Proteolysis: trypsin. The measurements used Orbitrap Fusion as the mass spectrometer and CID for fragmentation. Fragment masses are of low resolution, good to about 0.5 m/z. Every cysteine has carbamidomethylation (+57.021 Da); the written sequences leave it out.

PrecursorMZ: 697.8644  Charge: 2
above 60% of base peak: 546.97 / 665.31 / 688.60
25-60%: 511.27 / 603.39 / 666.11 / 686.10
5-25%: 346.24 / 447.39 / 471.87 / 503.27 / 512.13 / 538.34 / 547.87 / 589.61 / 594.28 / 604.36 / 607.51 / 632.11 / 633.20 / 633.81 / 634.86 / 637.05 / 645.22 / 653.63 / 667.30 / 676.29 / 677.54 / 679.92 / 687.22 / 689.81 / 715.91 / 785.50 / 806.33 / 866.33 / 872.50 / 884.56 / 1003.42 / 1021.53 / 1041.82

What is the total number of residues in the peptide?
14 amino acid residues.

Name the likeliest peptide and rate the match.
EGDRVEVVHAIGGG
Estimated confidence: 0.95

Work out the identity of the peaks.
y6: 511.27
b6: 686.10
b7: 785.50
b8: 884.56
b9: 1021.53
b10++: 546.97
b11++: 603.39
b8-H2O: 866.33
b9-H2O: 1003.42
precursor-H2O++: 688.60
y6 iso1: 512.13
b6 iso1: 687.22